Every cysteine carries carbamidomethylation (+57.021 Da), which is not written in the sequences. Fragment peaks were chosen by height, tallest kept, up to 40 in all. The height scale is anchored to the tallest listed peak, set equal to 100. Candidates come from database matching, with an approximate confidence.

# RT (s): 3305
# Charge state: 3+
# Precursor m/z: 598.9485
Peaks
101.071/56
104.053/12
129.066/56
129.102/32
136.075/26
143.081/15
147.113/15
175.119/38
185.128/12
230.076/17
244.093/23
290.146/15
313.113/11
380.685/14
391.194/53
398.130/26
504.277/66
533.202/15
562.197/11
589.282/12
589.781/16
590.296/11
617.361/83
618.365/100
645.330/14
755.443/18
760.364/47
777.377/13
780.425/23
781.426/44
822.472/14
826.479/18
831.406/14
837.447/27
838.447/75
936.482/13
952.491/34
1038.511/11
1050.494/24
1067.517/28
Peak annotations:
immonium Q 101.071
immonium M 104.053
immonium Y 136.075
b2 143.081
y1 175.119
y6++ 380.685
y6 760.364
y7 831.406
Call: AAEAAYTGTQAPVEEMR 0.90
Modified residues: none
Chemical formula: C75H119N21O28S
Mass error: -1.0 ppm
Explained intensity: 19%
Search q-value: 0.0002
Order not shown by the fragments: E3-Q10, P12-M16
Further peaks fit a co-eluting peptide: GADNGYLLTDR (2+), giving b2 129.066, b3 244.093, y2 290.146, y3 391.194, y4 504.277, y5 617.361, y6 780.425, y7 837.447

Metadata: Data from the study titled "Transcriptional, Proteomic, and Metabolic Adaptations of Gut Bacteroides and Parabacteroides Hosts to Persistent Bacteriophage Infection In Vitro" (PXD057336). Protease used: trypsin. The instrument in this experiment was Orbitrap Exploris 480; ions were fragmented by HCD.